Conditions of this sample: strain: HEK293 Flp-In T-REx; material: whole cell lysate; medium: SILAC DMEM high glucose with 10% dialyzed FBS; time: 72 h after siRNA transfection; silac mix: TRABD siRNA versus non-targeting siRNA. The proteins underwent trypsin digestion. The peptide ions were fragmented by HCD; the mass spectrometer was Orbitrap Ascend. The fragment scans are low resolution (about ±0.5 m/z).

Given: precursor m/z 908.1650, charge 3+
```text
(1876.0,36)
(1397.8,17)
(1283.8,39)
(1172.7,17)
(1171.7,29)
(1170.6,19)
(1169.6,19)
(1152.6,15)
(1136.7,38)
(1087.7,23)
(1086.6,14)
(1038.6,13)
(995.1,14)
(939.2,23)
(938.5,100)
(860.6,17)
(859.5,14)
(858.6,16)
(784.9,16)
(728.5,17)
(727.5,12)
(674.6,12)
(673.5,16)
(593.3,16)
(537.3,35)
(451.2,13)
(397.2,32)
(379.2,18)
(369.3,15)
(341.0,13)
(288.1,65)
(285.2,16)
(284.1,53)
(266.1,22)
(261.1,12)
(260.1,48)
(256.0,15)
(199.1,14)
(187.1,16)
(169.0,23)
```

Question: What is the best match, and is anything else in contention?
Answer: TWYPVSIPAFYNPVTSLLK[+8.0142]PVGEK[+8.0142]
Conf.: 99%
Not ruled out: n/a

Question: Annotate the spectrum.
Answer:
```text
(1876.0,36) [y17]
(1397.8,17) [y13]
(1283.8,39) [y12]
(1172.7,17) [unassigned]
(1171.7,29) [unassigned]
(1170.6,19) [unassigned]
(1169.6,19) [y11-NH3]
(1152.6,15) [unassigned]
(1136.7,38) [y21++]
(1087.7,23) [y10]
(1086.6,14) [unassigned]
(1038.6,13) [y19++]
(995.1,14) [y18++]
(939.2,23) [unassigned]
(938.5,100) [y17++]
(860.6,17) [unassigned]
(859.5,14) [unassigned]
(858.6,16) [unassigned]
(784.9,16) [unassigned]
(728.5,17) [unassigned]
(727.5,12) [unassigned]
(674.6,12) [unassigned]
(673.5,16) [y6]
(593.3,16) [unassigned]
(537.3,35) [y5]
(451.2,13) [b3]
(397.2,32) [unassigned]
(379.2,18) [unassigned]
(369.3,15) [unassigned]
(341.0,13) [y3]
(288.1,65) [b2]
(285.2,16) [unassigned]
(284.1,53) [y2]
(266.1,22) [y2-H2O]
(261.1,12) [unassigned]
(260.1,48) [a2]
(256.0,15) [unassigned]
(199.1,14) [unassigned]
(187.1,16) [unassigned]
(169.0,23) [unassigned]
```

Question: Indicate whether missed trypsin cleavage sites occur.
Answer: No, none.